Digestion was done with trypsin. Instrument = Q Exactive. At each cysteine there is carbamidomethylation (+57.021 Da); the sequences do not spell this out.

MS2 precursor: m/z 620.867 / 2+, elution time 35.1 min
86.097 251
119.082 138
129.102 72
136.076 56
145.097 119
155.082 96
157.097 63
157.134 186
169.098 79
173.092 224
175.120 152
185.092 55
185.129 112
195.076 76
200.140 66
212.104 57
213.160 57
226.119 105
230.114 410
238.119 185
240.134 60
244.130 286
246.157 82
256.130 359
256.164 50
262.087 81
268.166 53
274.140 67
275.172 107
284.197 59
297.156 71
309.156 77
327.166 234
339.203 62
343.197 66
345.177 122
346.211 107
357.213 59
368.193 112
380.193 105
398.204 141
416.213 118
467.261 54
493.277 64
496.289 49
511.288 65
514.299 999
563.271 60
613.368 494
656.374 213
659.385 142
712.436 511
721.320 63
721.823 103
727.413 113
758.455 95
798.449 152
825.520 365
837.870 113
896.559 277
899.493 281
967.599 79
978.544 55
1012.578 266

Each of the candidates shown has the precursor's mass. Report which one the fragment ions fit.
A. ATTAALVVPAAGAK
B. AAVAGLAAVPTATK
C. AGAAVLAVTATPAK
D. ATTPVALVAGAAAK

A, that is, ATTAALVVPAAGAK. The b and y ion matches total 12 for A, 1 for B, 1 for C and 3 for D.

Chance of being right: 0.99
Peaks accounted for: y3 (275.17); y4 (346.21); y6 (514.30); y7 (613.37); y8 (712.44); y9 (825.52); y10 (896.56); y11 (967.60); b2 (173.09); b3 (274.14); b4 (345.18); b5 (416.21); y1-H2O (129.10); y2-H2O (200.14); b2-H2O (155.08); b3-H2O (256.13); b4-H2O (327.17); b5-H2O (398.20); b6-H2O (511.29); a2 (145.10); int(AL-CO) (157.13); int(PA) (169.10); int(AL) (185.13); int(LV) (213.16); int(TAA-H2O) (226.12); int(PAA) (240.13); int(TAA) (244.13); int(AAL) (256.16); int(VPA) (268.17); int(ALV) (284.20); int(PAAG) (297.16); int(VPAA) (339.20); int(TAAL) (357.21); int(PAAGA) (368.19); Imm-L/I (86.10)
Likely interfering peptide: TQLTAAPLAEAR [z=2] - y1 (175.12); b2 (230.11); y2 (246.16); b3 (343.20); y6 (656.37); y7 (727.41); y8 (798.45); y9 (899.49); y10 (1012.58)